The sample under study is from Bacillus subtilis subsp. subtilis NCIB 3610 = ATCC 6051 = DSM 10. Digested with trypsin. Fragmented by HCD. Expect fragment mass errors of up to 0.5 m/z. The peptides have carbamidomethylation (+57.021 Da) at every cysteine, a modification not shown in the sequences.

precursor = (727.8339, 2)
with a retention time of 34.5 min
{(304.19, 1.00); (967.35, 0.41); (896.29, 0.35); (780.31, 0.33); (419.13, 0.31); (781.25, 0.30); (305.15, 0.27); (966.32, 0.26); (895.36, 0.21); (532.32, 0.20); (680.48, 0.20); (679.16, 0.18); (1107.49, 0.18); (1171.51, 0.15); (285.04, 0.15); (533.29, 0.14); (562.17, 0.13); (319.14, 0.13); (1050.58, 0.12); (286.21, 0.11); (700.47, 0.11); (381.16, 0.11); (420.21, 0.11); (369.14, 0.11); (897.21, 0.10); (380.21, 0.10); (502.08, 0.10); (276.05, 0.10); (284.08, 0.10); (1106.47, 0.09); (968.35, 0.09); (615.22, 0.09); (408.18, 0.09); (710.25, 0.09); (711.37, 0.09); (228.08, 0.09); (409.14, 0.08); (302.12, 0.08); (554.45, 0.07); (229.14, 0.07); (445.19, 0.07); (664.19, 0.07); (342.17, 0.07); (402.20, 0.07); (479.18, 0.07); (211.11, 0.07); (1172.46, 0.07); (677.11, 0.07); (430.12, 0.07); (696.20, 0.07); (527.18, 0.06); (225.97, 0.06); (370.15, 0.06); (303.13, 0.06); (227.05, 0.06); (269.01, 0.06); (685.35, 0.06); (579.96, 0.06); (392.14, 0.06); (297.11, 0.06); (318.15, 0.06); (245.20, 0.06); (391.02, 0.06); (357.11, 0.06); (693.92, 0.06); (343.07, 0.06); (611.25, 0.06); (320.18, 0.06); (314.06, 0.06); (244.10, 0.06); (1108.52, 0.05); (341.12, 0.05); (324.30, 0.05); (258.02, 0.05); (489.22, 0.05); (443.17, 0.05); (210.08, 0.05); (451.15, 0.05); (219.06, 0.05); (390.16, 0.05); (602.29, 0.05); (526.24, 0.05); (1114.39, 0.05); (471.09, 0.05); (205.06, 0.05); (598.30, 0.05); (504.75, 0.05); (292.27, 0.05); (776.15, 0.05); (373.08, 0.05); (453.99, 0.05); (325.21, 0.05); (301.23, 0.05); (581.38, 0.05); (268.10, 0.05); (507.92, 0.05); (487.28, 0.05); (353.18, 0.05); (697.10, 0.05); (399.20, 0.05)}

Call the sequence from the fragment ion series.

The uncharged mass of the precursor at m/z 727.8339 (2+) is 1453.653 Da.

y ions read from the C-terminal end; the starting point is water plus a proton (19.018):
y2 304.19: +285.17 = a gap that could be E + R, or V + W
y3 419.13: +114.94 = D
y4 532.32: +113.19 = L/I
y5 679.16: +146.84 = F
y6 780.31: +101.15 = T
y7 895.36: +115.05 = D
y8 966.32: +70.96 = A
Beyond the last y ion, up to the whole peptide (MH+): 488.34 = unidentified residues

b series (read from the N-terminus; start 1.007, a proton):
b? 285.04: +284.03 = a gap that could be F + H, or H + M(+15.99), or K/Q + R
b? 342.17: +57.13 = G
b? 489.22: +147.05 = perhaps F, or M(+15.99)
b? 776.15: +286.93 = a gap that could be M + R, or T + W

From these steps alone: <284.03>G<147.05>ADTFLD<285.17>. Mass does not tell L from I, so L stands for either.

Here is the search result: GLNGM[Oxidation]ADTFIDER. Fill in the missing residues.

The gap of 284.03 is GLN, calculated 284.148.
The gap of 147.05 is M[Oxidation], calculated 147.035.
The gap of 285.17 is ER, calculated 285.144.
Whole peptide: calculated 1453.651 Da, measured 1453.653.

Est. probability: 0.99
Ion assignments: 304.19 (y2) | 419.13 (y3) | 532.32 (y4) | 679.16 (y5) | 780.31 (y6) | 895.36 (y7) | 966.32 (y8) | 285.04 (b3) | 342.17 (b4) | 489.22 (b5) | 776.15 (b8) | 402.20 (y3-NH3) | 268.10 (b3-NH3) | 471.09 (b5-H2O) | 314.06 (a4) | 420.21 (y3 13C)